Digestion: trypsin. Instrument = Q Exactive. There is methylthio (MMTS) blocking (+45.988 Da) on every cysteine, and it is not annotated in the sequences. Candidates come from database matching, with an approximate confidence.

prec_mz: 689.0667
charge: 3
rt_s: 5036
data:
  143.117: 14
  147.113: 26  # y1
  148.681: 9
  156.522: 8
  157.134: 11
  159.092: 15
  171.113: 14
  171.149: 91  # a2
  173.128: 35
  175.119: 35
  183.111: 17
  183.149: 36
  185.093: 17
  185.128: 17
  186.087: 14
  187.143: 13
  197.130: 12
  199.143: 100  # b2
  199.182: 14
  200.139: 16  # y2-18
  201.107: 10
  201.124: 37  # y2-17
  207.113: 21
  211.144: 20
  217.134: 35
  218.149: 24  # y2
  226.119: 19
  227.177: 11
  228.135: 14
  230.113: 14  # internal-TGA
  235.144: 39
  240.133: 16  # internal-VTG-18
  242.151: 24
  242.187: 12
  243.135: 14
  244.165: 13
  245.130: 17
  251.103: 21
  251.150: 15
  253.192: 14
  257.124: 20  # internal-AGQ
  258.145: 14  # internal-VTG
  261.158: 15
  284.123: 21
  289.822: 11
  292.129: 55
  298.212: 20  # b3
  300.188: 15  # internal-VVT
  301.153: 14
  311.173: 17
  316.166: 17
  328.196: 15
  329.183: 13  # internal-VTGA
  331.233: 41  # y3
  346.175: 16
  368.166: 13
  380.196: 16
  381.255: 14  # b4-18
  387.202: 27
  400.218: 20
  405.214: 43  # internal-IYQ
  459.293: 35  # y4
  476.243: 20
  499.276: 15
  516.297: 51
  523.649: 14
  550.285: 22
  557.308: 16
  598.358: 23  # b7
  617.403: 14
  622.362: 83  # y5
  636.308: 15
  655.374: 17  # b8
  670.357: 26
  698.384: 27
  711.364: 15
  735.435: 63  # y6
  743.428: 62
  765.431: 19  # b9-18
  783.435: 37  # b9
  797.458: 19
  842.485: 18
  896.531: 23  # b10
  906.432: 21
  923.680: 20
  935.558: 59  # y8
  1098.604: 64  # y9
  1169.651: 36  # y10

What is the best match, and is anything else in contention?
VVVTGAAGQIAYSLIYQIAK
ID confidence: fairly confident
Runners-up: none close

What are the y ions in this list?
y1, y2, y3, y4, y5, y6, y8, y9 and y10.

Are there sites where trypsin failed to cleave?
Missed sites: 0.

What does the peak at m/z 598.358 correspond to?
Ion b7 is the peak at m/z 598.358: the first 7 residues (VVVTGAA), charge 1+.